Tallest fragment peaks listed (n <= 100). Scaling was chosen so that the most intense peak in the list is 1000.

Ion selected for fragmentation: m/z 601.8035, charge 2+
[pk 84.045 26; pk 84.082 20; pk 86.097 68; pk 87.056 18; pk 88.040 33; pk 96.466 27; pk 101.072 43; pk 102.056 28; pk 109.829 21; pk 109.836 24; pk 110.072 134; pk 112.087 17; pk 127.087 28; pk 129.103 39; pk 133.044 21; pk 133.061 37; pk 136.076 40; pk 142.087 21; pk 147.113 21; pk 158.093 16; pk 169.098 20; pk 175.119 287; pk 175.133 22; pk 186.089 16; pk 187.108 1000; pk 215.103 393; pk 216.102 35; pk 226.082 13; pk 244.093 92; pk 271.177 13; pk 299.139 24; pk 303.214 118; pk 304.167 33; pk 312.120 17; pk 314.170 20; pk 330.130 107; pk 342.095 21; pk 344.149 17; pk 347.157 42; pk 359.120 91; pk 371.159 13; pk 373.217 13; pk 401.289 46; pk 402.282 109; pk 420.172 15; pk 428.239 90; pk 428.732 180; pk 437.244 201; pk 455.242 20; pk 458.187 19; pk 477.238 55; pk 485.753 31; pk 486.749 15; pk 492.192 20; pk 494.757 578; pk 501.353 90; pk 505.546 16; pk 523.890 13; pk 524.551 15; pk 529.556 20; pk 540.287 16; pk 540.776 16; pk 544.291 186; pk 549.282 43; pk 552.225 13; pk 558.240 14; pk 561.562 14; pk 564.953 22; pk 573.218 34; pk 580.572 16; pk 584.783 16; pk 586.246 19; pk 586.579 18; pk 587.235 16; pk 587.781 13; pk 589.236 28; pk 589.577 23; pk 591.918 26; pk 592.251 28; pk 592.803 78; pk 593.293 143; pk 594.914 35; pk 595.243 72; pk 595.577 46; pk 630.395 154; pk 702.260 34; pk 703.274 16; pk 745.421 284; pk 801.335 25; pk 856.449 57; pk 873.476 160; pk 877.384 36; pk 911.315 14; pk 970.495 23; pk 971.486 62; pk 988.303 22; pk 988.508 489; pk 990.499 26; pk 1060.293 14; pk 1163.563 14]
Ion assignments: y1 (175.12), y2 (303.21), y3 (402.28), y4 (501.35), y5 (630.40), y6 (745.42), y6^2 (373.22), y7 (873.48), y7^2 (437.24), y8 (988.51), y8^2 (494.76), y9^2 (544.29), b2 (215.10), b3 (330.13), b4 (458.19), b5 (573.22), b6 (702.26), y1-NH3 (158.09), y7-NH3 (856.45), y7-H2O^2 (428.24), y7-NH3^2 (428.73), y8-H2O (970.50), y8-NH3 (971.49), y8-H2O^2 (485.75), b3-H2O (312.12), a1 (88.04), a2 (187.11), prec-H2O^2 (592.80), prec-NH3^2 (593.29), internal-DQ (244.09), internal-DQD (359.12), immonium E-H2O (84.05), immonium K-NH3 (84.08), immonium Q (101.07), immonium E (102.06), immonium R-NH3 (112.09)
Candidates, best first:
1. DVDQDEVVKR [99%]
Modified residues: none
Elemental formula: C49H83N15O20
Explained intensity: 76%
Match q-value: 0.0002
Precursor neutral mass: 1201.592 Da

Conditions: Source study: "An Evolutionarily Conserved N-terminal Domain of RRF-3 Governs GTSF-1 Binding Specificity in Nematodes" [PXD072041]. The study's record names Caenorhabditis briggsae and Pristionchus pacificus. Sample details: material: whole animals (gravid adults); genotype: wild type; treatment: IgG control (rabbit IgG); time: adult; extract: immunoprecipitation. The protein sample was treated with trypsin for digestion. These are HCD spectra acquired on Q Exactive Plus.